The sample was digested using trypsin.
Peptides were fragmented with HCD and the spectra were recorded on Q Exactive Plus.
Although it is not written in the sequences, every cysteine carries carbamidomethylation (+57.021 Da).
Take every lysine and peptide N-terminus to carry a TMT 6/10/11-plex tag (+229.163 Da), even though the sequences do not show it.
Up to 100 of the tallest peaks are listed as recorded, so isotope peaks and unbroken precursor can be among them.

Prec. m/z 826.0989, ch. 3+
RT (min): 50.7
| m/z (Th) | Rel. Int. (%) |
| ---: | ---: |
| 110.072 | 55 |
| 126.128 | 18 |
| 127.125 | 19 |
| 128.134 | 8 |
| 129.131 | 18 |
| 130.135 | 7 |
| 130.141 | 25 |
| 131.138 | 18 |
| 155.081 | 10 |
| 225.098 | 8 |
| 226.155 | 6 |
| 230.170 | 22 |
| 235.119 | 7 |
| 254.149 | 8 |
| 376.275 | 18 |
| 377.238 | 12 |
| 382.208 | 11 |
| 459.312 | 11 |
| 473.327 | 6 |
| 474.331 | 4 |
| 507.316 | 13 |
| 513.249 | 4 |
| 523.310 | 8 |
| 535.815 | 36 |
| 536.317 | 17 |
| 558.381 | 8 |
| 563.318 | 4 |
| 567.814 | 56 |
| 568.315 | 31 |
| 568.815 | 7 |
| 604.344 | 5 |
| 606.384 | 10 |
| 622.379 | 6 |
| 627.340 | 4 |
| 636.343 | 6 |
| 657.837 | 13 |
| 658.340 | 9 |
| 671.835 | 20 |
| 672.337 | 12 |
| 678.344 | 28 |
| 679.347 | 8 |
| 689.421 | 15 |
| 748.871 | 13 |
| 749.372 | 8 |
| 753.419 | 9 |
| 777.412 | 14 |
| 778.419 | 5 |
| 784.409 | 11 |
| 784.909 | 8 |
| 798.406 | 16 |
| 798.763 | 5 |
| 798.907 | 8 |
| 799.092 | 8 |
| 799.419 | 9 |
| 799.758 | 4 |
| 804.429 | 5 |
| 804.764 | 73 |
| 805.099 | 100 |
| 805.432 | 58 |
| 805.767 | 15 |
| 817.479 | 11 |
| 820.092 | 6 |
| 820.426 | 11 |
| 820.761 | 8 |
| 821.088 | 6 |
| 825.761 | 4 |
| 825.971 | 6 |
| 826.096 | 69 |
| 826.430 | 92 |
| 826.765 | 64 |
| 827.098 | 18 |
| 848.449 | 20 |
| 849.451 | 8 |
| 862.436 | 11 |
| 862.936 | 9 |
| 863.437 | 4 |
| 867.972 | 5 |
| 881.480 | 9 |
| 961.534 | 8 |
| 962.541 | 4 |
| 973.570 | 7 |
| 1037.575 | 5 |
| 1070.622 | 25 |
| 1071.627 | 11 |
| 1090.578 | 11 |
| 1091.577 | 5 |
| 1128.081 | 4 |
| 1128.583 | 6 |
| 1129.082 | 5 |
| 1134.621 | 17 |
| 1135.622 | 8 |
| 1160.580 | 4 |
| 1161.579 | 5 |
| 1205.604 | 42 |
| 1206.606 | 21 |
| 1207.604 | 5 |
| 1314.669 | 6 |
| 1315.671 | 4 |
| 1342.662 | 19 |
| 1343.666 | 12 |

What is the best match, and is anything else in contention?
FWDVALEDHPGVQMVM(ox)K
Estimated confidence: very likely
Alternative assignments: FWDVALEDHPGVQM(ox)VMK - long shot
Too few site-determining ions to place the modification firmly.

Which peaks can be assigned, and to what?
y1 376.275, y2 523.310, y3 622.379, y4 753.419, y5 881.480, y7 1037.575, y8 1134.621, y8 2+ 567.814, y9 2+ 636.343, b1 377.238, b2 563.318, b3 678.344, b4 777.412, b5 848.449, b6 961.534, b7 1090.578, b8 1205.604, b9 1342.662, b9 2+ 671.835, b11 2+ 748.871, b12 2+ 798.406, b13 2+ 862.436, y2-CH4SO 459.312, y3-CH4SO 558.381, y4-CH4SO 689.421, y5-CH4SO 817.479, y7-CH4SO 973.570, y8-CH4SO 1070.622, y8-CH4SO 2+ 535.815, y9-CH4SO 2+ 604.344, a9 1314.669, p-CH4SO 3+ 804.764, p-H2O 3+ 820.092, p-NH3 3+ 820.426, p 3+ 826.096, int. PG 155.081, int. HP 235.119, int. PGV 254.149, int. PGVQ 382.208, int. PGVQM 513.249, immonium H 110.072, cleaved tag 230.170, reporter 126.128, reporter 127.125, reporter 128.134, reporter 129.131, reporter 130.135, reporter 130.141, reporter 131.138, y8-CH4SO 2+ isotope 536.317, y8 2+ isotope 568.315, y8 2+ 2nd isotope 568.815, b9 2+ isotope 672.337, b3 isotope 679.347, b11 2+ isotope 749.372, b4 isotope 778.419, b12 2+ isotope 798.907, p-CH4SO 3+ isotope 805.099, p-CH4SO 3+ 2nd isotope 805.432, p-CH4SO 3+ 3rd isotope 805.767, p-NH3 3+ isotope 820.761, p-NH3 3+ 2nd isotope 821.088, p 3+ isotope 826.430, p 3+ 2nd isotope 826.765, p 3+ 3rd isotope 827.098, b5 isotope 849.451, b13 2+ isotope 862.936, b13 2+ 2nd isotope 863.437, b6 isotope 962.541, y8-CH4SO isotope 1071.627, b7 isotope 1091.577, y8 isotope 1135.622, b8 isotope 1206.606, b8 2nd isotope 1207.604, a9 isotope 1315.671, b9 isotope 1343.666

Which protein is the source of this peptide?
sulfate adenylyltransferase (sat, A0A6P1ZKR7), residues 144 to 160.

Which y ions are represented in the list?
y1, y2, y3, y4, y5, y7, y8 and y9.